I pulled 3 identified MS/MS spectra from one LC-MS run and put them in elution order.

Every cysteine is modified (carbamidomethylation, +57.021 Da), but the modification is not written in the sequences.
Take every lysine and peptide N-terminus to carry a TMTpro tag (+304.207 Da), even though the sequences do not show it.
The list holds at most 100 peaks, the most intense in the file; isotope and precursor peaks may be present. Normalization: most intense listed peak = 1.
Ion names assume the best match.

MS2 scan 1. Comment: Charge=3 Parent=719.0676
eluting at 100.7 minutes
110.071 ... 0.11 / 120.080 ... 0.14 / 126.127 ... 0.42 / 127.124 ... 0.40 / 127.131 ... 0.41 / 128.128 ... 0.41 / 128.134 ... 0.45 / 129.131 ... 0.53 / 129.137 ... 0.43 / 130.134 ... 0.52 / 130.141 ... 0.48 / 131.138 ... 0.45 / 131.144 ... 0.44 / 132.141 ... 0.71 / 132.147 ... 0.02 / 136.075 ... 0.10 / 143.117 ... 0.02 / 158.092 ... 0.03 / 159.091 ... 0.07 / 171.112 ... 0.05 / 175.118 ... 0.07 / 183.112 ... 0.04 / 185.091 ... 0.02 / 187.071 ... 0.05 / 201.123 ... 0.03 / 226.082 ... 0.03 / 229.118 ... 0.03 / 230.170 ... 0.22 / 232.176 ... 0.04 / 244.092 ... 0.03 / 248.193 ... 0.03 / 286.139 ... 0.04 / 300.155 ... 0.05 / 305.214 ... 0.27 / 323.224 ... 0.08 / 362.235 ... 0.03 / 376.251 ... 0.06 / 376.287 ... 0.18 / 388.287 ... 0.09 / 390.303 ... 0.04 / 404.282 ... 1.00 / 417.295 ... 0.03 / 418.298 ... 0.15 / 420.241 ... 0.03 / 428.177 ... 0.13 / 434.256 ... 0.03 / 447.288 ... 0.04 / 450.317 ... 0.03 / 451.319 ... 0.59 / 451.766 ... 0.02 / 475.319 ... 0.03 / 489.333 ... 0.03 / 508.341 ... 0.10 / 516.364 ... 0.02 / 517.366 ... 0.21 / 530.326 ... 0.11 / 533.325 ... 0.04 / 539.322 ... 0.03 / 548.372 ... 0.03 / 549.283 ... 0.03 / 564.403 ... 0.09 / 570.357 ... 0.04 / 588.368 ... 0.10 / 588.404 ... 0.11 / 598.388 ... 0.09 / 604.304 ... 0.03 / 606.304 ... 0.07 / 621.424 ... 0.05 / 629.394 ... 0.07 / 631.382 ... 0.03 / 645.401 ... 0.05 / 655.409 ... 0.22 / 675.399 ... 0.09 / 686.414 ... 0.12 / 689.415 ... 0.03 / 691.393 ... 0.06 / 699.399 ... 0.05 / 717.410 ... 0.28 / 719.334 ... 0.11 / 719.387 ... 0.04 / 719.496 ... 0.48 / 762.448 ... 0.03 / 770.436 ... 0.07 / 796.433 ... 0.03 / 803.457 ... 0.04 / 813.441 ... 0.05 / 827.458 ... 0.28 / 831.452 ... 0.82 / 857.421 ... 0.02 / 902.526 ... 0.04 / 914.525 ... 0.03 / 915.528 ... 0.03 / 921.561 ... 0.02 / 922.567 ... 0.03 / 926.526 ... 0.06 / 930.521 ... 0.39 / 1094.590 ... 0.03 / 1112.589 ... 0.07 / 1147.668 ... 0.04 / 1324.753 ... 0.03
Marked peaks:
120.080 F immonium
126.127 reporter
127.124 reporter
127.131 reporter
128.128 reporter
128.134 reporter
129.131 reporter
129.137 reporter
130.134 reporter
130.141 reporter
131.138 reporter
131.144 reporter
132.141 reporter
132.147 reporter
143.117 int(LG-CO)
171.112 int(LG)
185.091 int(PS)
187.071 int(GE)
201.123 int(EV-CO)
226.082 int(EN-H2O)
229.118 int(EV)
244.092 int(EN)
286.139 int(GEV)
300.155 int(LGE)
305.214 tag ion
376.287 a1
404.282 b1
428.177 int(PSEN)
451.319 y1
570.357 b3-H2O
588.368 b3
598.388 y2
655.409 y3
689.415 a4
699.399 b4-H2O
717.410 b4
770.436 y4
803.457 a5
813.441 b5-H2O
827.458 y5
831.452 b5
902.526 a6
926.526 y6
930.521 b6
1112.589 y8
1324.753 y10
ID: VPSENVLGEVGDGFK
Match confidence: almost certain, 99%
Molecular formula: C84[13C]14H157N19[15N]4O30 | Bond coverage: 12 of 14

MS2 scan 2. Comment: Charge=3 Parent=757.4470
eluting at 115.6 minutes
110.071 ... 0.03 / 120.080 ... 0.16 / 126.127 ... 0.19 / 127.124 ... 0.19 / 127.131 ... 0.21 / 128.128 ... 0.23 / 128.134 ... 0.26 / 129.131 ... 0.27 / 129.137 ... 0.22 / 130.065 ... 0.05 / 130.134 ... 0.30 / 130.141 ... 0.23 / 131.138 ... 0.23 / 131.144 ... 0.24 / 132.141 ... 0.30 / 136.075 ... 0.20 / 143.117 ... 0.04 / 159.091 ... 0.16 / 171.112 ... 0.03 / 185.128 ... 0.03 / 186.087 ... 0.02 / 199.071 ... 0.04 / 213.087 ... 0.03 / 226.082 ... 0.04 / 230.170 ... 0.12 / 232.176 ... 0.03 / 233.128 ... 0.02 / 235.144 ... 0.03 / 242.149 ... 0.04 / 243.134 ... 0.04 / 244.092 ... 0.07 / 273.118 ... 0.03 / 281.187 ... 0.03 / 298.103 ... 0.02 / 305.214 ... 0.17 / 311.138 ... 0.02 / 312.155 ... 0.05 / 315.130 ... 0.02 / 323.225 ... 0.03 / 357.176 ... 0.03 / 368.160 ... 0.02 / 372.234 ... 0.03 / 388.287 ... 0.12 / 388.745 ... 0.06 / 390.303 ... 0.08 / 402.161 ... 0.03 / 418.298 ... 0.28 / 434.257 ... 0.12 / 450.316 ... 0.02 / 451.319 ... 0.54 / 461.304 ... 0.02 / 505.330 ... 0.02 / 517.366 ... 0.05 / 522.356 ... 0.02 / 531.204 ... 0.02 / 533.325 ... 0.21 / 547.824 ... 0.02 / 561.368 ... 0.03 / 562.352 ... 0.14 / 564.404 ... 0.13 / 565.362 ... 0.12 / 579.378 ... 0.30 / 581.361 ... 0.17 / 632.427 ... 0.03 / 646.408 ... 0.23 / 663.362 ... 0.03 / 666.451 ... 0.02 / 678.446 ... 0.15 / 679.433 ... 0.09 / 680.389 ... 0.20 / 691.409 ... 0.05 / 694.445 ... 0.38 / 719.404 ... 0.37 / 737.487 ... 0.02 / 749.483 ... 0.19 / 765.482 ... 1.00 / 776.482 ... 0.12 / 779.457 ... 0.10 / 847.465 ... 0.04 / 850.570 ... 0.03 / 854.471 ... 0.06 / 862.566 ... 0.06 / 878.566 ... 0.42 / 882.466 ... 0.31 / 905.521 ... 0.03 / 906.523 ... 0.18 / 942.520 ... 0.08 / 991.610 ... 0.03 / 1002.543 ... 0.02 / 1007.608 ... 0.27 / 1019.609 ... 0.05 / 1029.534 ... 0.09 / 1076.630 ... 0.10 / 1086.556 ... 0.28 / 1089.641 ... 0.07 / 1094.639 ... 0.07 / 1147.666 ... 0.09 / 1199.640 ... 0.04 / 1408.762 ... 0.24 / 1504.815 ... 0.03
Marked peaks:
126.127 reporter
127.124 reporter
127.131 reporter
128.128 reporter
128.134 reporter
129.131 reporter
129.137 reporter
130.134 reporter
130.141 reporter
131.138 reporter
131.144 reporter
132.141 reporter
136.075 Y immonium
143.117 int(AV-CO)
171.112 int(AV)
185.128 int(LA)
186.087 int(AN)
226.082 int(NE-H2O)
243.134 int(IE)
244.092 int(NE)
273.118 int(SAN)
305.214 tag ion
315.130 int(ANE)
357.176 int(NEL)
390.303 a1
402.161 int(ESAN)
418.298 b1
451.319 y1
561.368 y2-H2O
562.352 y2-NH3
579.378 y2
581.361 b2
666.451 a3
678.446 y3
694.445 b3
737.487 a4
749.483 y4
765.482 b4
850.570 a5
862.566 y5
878.566 b5
991.610 y6
1007.608 b6
1076.630 b7-H2O
1094.639 b7
1147.666 b8-H2O
1408.762 b10
1504.815 b11-NH3
ID: IYLAIESANELAVQK
Match confidence: almost certain, 99%
Molecular formula: C91[13C]14H174N20[15N]4O30 | Bond coverage: 13 of 14
Probable second peptide in the scan: EVWYFGLQYVDNK (3+), giving b2 533.325, y2 565.362, y3 680.389, b3 719.404, y4 779.457, b4 882.466, y5 942.520, b5 1029.534, b6 1086.556, b7 1199.640

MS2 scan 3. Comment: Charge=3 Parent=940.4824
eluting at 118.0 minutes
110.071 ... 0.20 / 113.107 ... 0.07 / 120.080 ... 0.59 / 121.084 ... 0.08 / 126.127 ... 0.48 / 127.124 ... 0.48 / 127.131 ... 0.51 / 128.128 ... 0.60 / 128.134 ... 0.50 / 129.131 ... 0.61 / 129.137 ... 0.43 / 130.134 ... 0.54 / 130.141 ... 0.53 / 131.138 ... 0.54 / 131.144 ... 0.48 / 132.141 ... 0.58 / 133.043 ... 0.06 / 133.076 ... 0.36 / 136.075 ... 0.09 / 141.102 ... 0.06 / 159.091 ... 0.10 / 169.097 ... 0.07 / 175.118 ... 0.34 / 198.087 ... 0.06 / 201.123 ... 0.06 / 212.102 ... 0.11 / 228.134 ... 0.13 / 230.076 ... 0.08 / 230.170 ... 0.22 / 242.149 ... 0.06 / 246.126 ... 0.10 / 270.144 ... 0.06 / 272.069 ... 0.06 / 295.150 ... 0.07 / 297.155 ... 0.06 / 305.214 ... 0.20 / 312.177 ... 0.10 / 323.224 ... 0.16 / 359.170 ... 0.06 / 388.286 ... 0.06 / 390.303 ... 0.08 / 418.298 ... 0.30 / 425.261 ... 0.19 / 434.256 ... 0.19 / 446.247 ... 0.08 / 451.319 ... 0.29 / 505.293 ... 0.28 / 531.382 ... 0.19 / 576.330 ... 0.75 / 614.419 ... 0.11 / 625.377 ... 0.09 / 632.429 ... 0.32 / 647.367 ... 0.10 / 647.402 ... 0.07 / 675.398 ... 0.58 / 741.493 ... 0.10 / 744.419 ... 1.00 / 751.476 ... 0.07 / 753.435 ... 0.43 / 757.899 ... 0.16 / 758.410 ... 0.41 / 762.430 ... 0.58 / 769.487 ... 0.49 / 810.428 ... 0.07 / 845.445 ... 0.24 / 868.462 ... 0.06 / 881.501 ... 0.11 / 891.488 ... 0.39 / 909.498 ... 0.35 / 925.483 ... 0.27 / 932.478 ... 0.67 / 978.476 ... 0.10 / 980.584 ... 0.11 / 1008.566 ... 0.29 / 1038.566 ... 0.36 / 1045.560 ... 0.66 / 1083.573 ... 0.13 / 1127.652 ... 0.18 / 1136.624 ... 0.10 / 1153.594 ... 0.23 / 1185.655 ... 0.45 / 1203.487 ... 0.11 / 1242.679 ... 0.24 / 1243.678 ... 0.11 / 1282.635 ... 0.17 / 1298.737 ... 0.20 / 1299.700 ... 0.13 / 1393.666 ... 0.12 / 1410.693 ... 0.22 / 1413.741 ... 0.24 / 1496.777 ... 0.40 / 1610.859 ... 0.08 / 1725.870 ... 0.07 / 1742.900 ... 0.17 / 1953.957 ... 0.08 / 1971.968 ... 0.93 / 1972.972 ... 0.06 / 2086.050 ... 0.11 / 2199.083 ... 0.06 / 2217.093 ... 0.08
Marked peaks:
110.071 H immonium
120.080 F immonium
121.084 F immonium M+1
126.127 reporter
127.124 reporter
127.131 reporter
128.128 reporter
128.134 reporter
129.131 reporter
129.137 reporter
130.134 reporter
130.141 reporter
131.138 reporter
131.144 reporter
132.141 reporter
133.043 C(cam) immonium
175.118 y1
201.123 int(TV)
228.134 int(VQ)
242.149 int(LQ)
295.150 y2-NH3
305.214 tag ion
312.177 y2
425.261 y3
434.256 b1
505.293 b2
576.330 b3
625.377 y5
647.402 a4
675.398 b4
744.419 b5-H2O
753.435 y6
762.430 b5
868.462 y7
881.501 a6
891.488 b6-H2O
909.498 b6
925.483 y8
1008.566 b7
1038.566 y9
1136.624 b8
1153.594 y10
1282.635 y11
1393.666 y12-NH3
1410.693 y12
ID: EAAVSFVQCLQEDLGDQTVLHR
Match confidence: almost certain, 99%
Molecular formula: C115[13C]7H196N32[15N]2O40S | Bond coverage: 19 of 21

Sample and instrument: The sample originates from Mus musculus. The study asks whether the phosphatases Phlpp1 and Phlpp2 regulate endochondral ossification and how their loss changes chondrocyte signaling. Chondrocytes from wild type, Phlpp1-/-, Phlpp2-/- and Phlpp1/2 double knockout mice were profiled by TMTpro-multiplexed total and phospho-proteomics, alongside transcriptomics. Sample conditions: material: chondrocytes; extract: total protein (unenriched); fraction: 01. Proteolytic enzyme: trypsin. The experiment used Orbitrap Fusion Lumos as its mass spectrometer.